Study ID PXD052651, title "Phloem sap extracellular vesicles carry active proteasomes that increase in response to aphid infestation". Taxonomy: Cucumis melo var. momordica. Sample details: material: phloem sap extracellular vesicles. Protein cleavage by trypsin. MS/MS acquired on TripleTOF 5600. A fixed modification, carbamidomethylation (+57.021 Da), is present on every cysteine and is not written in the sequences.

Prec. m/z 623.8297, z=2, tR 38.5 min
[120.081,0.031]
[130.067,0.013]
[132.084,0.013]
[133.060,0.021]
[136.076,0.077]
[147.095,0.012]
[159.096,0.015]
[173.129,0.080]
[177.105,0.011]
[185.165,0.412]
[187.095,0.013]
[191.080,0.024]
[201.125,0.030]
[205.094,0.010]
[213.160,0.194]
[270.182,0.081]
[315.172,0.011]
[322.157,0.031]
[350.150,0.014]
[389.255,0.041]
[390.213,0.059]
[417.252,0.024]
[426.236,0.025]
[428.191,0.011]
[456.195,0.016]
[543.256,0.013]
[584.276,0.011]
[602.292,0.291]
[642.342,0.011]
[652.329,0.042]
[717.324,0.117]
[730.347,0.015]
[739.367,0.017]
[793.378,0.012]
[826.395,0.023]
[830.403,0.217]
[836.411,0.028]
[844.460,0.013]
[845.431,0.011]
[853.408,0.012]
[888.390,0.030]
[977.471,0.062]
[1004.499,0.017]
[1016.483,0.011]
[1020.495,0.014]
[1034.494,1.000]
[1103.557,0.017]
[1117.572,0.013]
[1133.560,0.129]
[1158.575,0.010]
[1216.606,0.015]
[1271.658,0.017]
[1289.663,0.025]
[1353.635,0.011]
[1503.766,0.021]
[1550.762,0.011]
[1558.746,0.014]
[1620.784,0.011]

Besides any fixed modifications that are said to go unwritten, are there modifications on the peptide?
None.

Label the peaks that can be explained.
120.081 F immonium | 185.165 a2 | 213.160 b2 | 270.182 b3 | 389.255 a4 | 390.213 y3 | 417.252 b4 | 584.276 y5-H2O | 602.292 y5 | 717.324 y6 | 830.403 y7 | 977.471 y8 | 1016.483 y9-H2O | 1034.494 y9 | 1133.560 y10

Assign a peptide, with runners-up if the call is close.
IVGFLDPDGWK
Reliability: 0.99

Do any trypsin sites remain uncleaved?
No site was missed.

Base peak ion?
For m/z 1034.494, the assignment is y9: the last 9 residues (GFLDPDGWK), charge 1+.